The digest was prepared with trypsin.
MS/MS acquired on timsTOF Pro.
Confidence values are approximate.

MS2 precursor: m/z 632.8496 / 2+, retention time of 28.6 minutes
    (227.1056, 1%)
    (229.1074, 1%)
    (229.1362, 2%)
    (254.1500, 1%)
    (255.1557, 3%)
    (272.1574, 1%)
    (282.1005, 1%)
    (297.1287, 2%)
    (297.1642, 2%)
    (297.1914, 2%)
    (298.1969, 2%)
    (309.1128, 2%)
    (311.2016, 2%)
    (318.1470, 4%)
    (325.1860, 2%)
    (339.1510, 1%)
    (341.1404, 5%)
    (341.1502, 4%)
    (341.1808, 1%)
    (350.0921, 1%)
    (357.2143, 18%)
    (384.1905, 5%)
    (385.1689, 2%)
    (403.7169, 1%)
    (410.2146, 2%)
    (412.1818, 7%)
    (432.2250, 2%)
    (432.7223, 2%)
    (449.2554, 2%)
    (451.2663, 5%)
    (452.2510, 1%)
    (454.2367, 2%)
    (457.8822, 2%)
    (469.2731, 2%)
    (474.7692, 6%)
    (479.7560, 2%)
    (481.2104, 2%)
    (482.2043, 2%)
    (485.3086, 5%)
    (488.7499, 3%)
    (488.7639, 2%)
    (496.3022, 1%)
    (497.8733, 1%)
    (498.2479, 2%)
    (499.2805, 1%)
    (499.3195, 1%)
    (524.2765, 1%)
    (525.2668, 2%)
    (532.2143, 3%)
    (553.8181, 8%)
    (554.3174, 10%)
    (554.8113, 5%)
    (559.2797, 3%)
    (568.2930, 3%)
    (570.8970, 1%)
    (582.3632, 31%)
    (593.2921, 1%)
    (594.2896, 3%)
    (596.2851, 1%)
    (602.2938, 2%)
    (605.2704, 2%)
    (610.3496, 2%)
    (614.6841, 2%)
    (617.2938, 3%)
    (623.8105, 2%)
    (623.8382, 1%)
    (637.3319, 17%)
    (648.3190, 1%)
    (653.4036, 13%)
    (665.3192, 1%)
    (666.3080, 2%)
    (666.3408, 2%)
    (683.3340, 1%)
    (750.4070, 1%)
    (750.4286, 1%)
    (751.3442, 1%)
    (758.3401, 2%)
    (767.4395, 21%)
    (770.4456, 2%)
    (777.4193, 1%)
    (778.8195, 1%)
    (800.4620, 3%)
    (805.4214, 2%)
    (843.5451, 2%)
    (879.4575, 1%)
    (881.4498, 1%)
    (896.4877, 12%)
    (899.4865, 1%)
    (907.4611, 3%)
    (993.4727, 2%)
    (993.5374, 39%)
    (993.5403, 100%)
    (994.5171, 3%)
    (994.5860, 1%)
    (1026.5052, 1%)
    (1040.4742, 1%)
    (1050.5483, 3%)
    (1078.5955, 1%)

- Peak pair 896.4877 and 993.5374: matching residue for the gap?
  The gap comes to 97.0497. The residue that fits is proline (P), residue mass 97.0528.

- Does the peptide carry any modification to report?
  None.

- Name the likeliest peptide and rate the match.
  ASLPENAPKPAGL, 0.99

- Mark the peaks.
  357.2143 = y4, 485.3086 = y5, 582.3632 = y6, 653.4036 = y7, 767.4395 = y8, 896.4877 = y9, 993.5374 = y10, 553.8181 = y11++, 272.1574 = b3, 498.2479 = b5, 683.3340 = b7, 750.4070 = y8-NH3, 879.4575 = y9-NH3, 488.7639 = y10-NH3++, 254.1500 = b3-H2O, 594.2896 = b6-H2O, 665.3192 = b7-H2O, 666.3080 = b7-NH3, 623.8382 = precursor-H2O++, 297.1914 = internal APK, 412.1818 = internal PENA, 451.2663 = internal PKPAG, 637.3319 = internal PENAPK, 554.3174 = y11++ isotope

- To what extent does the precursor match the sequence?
  The m/z calculates to 632.8484, so the error is +1.9 ppm.

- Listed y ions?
  y4, y5, y6, y7, y8, y9, y10 and y11.

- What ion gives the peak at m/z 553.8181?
  That's y11++ at m/z 553.8181, in other words the last 11 residues (LPENAPKPAGL), charge 2+.

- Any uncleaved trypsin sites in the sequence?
  It has none.